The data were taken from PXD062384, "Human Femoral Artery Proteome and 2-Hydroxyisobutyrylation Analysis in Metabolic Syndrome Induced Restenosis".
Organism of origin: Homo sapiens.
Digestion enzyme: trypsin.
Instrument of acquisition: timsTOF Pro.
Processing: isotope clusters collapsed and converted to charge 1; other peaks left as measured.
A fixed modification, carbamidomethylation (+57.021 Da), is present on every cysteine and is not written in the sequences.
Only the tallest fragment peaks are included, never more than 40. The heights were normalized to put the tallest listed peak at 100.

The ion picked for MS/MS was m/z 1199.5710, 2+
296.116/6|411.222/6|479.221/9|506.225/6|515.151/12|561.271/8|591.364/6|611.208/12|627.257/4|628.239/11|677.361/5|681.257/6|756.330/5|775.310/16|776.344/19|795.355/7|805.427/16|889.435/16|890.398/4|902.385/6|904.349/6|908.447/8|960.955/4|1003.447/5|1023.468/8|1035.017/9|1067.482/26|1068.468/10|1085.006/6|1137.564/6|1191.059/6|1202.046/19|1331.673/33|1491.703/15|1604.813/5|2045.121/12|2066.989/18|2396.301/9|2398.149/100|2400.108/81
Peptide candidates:
#1 ETTFN[Deamidated]SLLCPSGGEVSEELSLK, probability 0.85
PTMs: deamidation on N5 | Molecular formula: C102H164N24O40S | Theoretical neutral mass: 2397.1257 Da | Precursor error: +0.7 ppm | Matched intensity: 47% | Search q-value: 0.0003 | Taxon: Homo sapiens | Observed mass: 2397.127 Da
Marked peaks:
  479.221 b4
  776.344 b7-H2O
  805.427 y7
  889.435 b8-H2O
  890.398 b8-NH3
  1067.482 b9
  1191.059 prec-NH3²⁺
  1331.673 y13
  1491.703 y14
  1604.813 y15
  2066.989 y19
  2398.149 prec